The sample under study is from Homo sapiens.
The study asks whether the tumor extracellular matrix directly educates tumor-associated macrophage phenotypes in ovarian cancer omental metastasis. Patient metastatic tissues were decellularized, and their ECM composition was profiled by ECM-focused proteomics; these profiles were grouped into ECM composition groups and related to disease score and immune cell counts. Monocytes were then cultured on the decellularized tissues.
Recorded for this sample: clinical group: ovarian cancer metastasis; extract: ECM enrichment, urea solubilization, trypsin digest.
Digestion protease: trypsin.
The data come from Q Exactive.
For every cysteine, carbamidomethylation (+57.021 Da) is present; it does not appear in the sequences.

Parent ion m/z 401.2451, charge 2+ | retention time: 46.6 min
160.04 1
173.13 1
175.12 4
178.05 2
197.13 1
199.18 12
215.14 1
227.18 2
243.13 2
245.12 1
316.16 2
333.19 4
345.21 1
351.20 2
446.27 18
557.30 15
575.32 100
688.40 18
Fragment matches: 175.12 [y1 +R], 333.19 [y3 +AS], 446.27 [y4 +I], 575.32 [y5 +E], 688.40 [y6 +I], 227.18 [b2 +LI], 245.12 [y2-NH3], 316.16 [y3-NH3], 557.30 [y5-H2O], 199.18 [a2], 215.14 [internal-IE-CO], 243.13 [internal-IE]
Top candidate: LIEIASR 50%; else LLELASR 50%
I/L variants: identical fragment masses.
Precursor neutral mass: 800.476 Da